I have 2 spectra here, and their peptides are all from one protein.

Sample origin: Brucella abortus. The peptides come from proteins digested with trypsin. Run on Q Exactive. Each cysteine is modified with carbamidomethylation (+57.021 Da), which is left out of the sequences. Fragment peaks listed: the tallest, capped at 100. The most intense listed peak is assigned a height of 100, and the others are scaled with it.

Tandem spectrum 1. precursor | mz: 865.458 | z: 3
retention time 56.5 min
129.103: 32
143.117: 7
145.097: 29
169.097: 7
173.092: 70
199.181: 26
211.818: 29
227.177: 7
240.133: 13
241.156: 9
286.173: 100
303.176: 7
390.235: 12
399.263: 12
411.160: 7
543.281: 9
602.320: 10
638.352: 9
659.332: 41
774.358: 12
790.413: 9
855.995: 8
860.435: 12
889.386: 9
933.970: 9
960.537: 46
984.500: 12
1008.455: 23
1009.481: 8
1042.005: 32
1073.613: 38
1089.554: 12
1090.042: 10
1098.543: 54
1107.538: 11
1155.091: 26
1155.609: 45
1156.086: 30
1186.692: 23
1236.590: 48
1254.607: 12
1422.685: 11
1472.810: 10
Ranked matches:
1. TAIILDTFLNQKPIHDN[Deamidated]GPDKDK, almost certain
Peak labels: 390.24 y3, 602.32 y5, 659.33 y6, 774.36 y7, 889.39 y8, 1236.59 y11, 860.44 y15 2+, 933.97 y16 2+, 984.50 y17 2+, 1042.01 y18 2+, 1098.54 y19 2+, 1155.09 y20 2+, 173.09 b2, 286.17 b3, 399.26 b4, 129.10 y1-H2O, 1008.46 y9-H2O, 1089.55 y19-H2O 2+, 1090.04 y19-NH3 2+, 145.10 a2, 199.18 internal II-CO, 227.18 internal II

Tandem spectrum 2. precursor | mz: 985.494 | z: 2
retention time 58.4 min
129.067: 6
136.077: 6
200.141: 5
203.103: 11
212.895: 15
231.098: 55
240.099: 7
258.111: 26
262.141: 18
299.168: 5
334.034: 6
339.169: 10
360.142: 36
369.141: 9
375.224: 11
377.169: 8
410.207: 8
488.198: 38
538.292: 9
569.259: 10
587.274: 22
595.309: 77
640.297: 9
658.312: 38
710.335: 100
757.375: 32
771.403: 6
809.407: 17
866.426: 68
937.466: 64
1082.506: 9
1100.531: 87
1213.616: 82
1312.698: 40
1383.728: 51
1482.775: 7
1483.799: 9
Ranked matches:
1. TEEQVAVIYAGVN[Deamidated]GYLDK, almost certain
Peak labels: 262.14 y2, 375.22 y3, 538.29 y4, 595.31 y5, 710.34 y6, 809.41 y7, 866.43 y8, 937.47 y9, 1100.53 y10, 1213.62 y11, 1312.70 y12, 1383.73 y13, 1482.78 y14, 231.10 b2, 360.14 b3, 488.20 b4, 587.27 b5, 658.31 b6, 757.38 b7, 1082.51 y10-H2O, 569.26 b5-H2O, 640.30 b6-H2O, 203.10 a2, 129.07 internal AG, 240.10 internal EQ-H2O, 258.11 internal EQ, 136.08 imm. Y

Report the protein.
ATP synthase subunit alpha (atpA, Q57B86).

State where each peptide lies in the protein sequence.
TAIILDTFLNQKPIHDNGPDKDK (176-198), TEEQVAVIYAGVNGYLDK (438-455).

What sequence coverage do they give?
That is 41 of 509 residues, so 8%.